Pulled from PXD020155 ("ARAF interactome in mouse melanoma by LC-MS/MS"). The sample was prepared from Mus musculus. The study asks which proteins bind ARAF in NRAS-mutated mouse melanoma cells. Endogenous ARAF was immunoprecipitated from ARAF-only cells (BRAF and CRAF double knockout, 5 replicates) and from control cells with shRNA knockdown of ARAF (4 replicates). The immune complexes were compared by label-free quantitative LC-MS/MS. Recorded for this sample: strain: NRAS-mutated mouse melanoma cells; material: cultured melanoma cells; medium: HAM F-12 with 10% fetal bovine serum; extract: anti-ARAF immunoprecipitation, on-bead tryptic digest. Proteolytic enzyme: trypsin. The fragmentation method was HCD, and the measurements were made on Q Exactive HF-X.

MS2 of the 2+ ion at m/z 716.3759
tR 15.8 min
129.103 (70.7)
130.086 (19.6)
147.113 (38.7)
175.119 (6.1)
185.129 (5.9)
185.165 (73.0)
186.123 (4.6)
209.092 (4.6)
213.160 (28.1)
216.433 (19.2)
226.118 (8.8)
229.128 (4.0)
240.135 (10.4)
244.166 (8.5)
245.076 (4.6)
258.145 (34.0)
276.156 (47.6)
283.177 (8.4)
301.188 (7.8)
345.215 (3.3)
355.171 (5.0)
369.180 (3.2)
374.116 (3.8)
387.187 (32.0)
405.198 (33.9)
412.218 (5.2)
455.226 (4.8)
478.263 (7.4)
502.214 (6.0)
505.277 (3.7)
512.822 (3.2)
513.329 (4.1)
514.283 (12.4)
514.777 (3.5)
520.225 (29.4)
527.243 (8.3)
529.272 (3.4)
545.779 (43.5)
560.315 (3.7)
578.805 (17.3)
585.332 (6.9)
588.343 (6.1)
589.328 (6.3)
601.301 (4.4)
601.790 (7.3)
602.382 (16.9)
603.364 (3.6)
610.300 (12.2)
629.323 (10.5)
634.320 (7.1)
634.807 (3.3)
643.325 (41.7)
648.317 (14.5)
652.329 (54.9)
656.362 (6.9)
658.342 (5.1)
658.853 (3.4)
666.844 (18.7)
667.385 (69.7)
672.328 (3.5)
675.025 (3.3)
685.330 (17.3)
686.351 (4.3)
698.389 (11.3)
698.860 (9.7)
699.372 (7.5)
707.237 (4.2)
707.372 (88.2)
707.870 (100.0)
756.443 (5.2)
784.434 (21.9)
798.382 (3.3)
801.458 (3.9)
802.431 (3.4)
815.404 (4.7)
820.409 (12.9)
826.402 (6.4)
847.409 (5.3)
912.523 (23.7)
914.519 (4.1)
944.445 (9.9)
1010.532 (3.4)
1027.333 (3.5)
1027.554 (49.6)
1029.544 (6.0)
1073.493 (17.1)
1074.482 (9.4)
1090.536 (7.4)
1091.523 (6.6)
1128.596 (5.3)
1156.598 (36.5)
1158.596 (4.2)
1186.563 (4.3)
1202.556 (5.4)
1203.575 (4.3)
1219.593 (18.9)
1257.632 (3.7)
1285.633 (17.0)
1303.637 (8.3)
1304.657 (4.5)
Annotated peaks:
147.11 y1+
276.16 y2+
405.20 y3+
520.23 y4+
648.32 y5+
847.41 y7+
1090.54 y9+
545.78 y9++
1219.59 y10+
610.30 y10++
666.84 y11++
213.16 b2+
585.33 b5+
784.43 b7+
912.52 b8+
1027.55 b9+
514.28 b9++
1156.60 b10+
578.81 b10++
1285.63 b11+
643.33 b11++
129.10 y1-H2O+
130.09 y1-NH3+
258.15 y2-H2O+
387.19 y3-H2O+
502.21 y4-H2O+
1202.56 y10-NH3+
601.30 y10-H2O++
601.79 y10-NH3++
1010.53 b9-NH3+
505.28 b9-H2O++
634.32 b11-H2O++
634.81 b11-NH3++
185.17 a2+
756.44 a7+
1128.60 a10+
707.37 precursor-H2O++
707.87 precursor-NH3++
245.08 int. DE
Assignment: VIESRAQKDEEK [secure, 99%]
Theoretical neutral mass: 1430.7365 Da
Share of listed intensity explained: 66%
Cleavages seen: 9 of 11
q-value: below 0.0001
Protein match: Tropomyosin alpha-1 chain (Tpm1, P58771)
Residues: 129-140
Taxon: Mus musculus
Measured neutral mass: 1430.737 Da
Order taken from the database: S4-R5, A6-Q7